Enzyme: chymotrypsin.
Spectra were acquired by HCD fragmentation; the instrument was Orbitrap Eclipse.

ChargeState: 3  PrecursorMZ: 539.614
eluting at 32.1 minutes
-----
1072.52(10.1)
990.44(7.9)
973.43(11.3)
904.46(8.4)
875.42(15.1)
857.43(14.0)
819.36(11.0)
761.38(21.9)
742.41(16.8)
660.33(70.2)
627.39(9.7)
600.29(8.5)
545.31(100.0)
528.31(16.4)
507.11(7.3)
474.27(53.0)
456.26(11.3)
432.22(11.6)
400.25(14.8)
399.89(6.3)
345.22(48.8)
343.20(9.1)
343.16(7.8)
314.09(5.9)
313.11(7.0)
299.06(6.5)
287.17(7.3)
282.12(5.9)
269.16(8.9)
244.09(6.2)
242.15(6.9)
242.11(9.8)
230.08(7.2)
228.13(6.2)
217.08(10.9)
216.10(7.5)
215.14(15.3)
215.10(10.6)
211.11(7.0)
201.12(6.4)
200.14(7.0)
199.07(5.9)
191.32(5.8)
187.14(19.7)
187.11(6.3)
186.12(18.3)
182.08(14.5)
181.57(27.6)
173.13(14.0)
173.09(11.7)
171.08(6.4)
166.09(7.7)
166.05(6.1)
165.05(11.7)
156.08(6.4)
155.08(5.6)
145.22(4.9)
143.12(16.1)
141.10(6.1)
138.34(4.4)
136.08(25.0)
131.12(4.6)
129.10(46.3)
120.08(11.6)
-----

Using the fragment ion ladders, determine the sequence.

Precursor m/z = 539.614, charge = 3+, neutral mass = 1615.820 Da.

With water plus a proton (19.018) as the starting point, the y ladder from the C-terminus reads:
y(n) 345.22: +326.20 = unidentified residues
y(n) 474.27: +129.05 = E
y(n) 545.31: +71.04 = A
y(n) 660.33: +115.02 = D
y(n) 761.38: +101.05 = T
y(n) 875.42: +114.04 = N
y(n) 990.44: +115.02 = D
Delta (MH+ - last y): 626.39 = unidentified residues

Reading from the N-terminal end, the b series starts at a proton (1.007):
b2 186.12: +185.11 = possibly G + K (order not shown)
b3 287.17: +101.05 = T
b4 400.25: +113.08 = L/I
b5 528.31: +128.06 = Q
b6 627.39: +99.08 = V
b7 742.41: +115.02 = D
b(n) 1072.52: +330.11 = unidentified residues

Combined: (185.11 Da)TLQVDNTDAE(326.20 Da). These steps give only the mass of each gap. Read L as L or I.

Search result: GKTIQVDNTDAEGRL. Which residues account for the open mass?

GK accounts for the 185.11 gap (calc. 185.116).
GRL accounts for the 326.20 gap (calc. 326.207).
Its calculated mass is 1615.817 Da, and the precursor gives 1615.820.

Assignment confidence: almost certain, 99%
Fragment ions:
| m/z | ion |
|---|---|
| 345.22 | y3 |
| 474.27 | y4 |
| 545.31 | y5 |
| 660.33 | y6 |
| 761.38 | y7 |
| 875.42 | y8 |
| 990.44 | y9 |
| 186.12 | b2 |
| 287.17 | b3 |
| 400.25 | b4 |
| 528.31 | b5 |
| 627.39 | b6 |
| 742.41 | b7 |
| 1072.52 | b10 |
| 456.26 | y4-18 |
| 600.29 | y11-18(2+) |
| 269.16 | b3-18 |
| 187.11 | internal VD-28 |
| 187.14 | internal TI-28 |
| 199.07 | internal TD-18 |
| 200.14 | internal QV-28 |
| 215.10 | internal VD |
| 215.14 | internal TI |
| 216.10 | internal NT |
| 217.08 | internal TD |
| 228.13 | internal QV |
| 230.08 | internal DN |
| 242.15 | internal IQ |
| 343.16 | internal QVD |
| 343.20 | internal TIQ |